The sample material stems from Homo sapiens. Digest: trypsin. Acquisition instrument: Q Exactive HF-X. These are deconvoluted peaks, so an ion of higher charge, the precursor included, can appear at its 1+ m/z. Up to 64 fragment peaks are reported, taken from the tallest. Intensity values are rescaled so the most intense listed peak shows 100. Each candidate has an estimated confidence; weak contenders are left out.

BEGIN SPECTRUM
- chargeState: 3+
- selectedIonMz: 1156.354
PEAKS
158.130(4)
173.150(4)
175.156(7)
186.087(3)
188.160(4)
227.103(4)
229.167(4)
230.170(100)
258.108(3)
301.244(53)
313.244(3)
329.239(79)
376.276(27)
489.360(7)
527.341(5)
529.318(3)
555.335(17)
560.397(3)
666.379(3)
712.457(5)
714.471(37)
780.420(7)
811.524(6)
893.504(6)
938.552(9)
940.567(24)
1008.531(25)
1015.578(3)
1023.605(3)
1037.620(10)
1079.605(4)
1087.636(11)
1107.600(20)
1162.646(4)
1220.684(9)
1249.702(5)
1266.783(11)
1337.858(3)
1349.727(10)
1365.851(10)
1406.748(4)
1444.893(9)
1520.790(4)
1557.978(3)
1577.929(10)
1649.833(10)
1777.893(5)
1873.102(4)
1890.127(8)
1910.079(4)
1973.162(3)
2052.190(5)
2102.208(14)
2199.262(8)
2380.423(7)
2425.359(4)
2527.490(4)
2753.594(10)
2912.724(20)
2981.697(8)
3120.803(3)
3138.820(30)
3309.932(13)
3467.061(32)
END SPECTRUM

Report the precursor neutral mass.
The calculation (m/z − 1.00728) × 3 returns 3466.040 Da.

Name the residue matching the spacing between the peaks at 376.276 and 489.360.
The spacing of 113.084 matches leucine or isoleucine (L/I), whose residue mass is 113.084.

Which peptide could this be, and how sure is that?
[+229.1629]-VPEPGSIK[+229.1629]VPDQGFIK[+229.1629]FPEPGAIK[+229.1629] (99%)

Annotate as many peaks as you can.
{"186.087": "int(QG)", "227.103": "int(PE)", "230.170": "cleaved tag", "301.244": "a1", "329.239": "b1", "376.276": "y1", "489.360": "y2", "527.341": "a3", "555.335": "b3", "560.397": "y3", "712.457": "int(PGSIK[+229.1629])", "714.471": "y5", "811.524": "int(PGSIK[+229.1629]V)", "940.567": "y7", "1087.636": "y8", "1266.783": "b8", "1337.858": "a9", "1365.851": "b9", "1444.893": "y9", "1557.978": "y10", "1577.929": "b11", "1873.102": "y13-NH3", "1890.127": "y13", "1910.079": "b14", "2102.208": "y15", "2380.423": "b16", "2527.490": "b17", "2753.594": "b19", "2912.724": "y21", "3120.803": "y23-H2O", "3138.820": "y23", "3467.061": "prec"}

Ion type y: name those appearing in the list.
y1, y2, y3, y5, y7, y8, y9, y10, y13, y15, y21 and y23.

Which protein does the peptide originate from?
Small proline-rich protein 3 (SPRR3, Q9UBC9), residues 109 to 132.